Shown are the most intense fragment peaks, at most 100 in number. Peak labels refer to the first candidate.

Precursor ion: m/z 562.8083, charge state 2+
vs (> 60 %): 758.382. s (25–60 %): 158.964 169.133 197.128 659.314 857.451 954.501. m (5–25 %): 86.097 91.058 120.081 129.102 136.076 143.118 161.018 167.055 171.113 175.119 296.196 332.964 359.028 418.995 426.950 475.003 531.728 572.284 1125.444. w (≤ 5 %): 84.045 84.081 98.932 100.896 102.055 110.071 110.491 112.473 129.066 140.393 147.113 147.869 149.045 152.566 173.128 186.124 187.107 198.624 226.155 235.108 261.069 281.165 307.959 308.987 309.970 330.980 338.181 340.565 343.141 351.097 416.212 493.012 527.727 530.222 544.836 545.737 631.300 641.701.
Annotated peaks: 758.382 [y(6)], 169.133 [internal VP-CO], 954.501 [y(8)], 197.128 [internal VP], 659.314 [y(5)], 857.451 [y(7)], 143.118 [a(2)], 171.113 [b(2)], 296.196 [internal VPV], 120.081 [F immonium], 136.076 [Y immonium], 572.284 [y(4)], 175.119 [y(1)], 338.181 [y(2)], 187.107 [internal VS], 235.108 [internal SF]
Best candidate: AVPVVSSFYR
Chance of being right: 99%
Other candidates: none
Modifications: none
Theoretical neutral mass: 1123.6026 Da
Mass error: -0.5 ppm
Share of listed intensity explained: 64%
Backbone bonds with an ion: 7 of 9
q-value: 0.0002
Protein: Putative peptidase M50 (NVIE_017550, A0A060HKL6)
Location: 12-21
Observed mass: 1123.602 Da
Stretches of unproven order: A1-V2, S7-F8

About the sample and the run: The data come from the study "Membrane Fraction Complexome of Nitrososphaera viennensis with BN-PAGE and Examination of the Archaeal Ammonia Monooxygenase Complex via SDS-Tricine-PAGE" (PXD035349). Organism of origin: Nitrososphaera viennensis EN76. Digestion protease: trypsin. MS used: Q Exactive HF. Where isotope peaks gave a fragment's charge, it was converted to its singly charged m/z.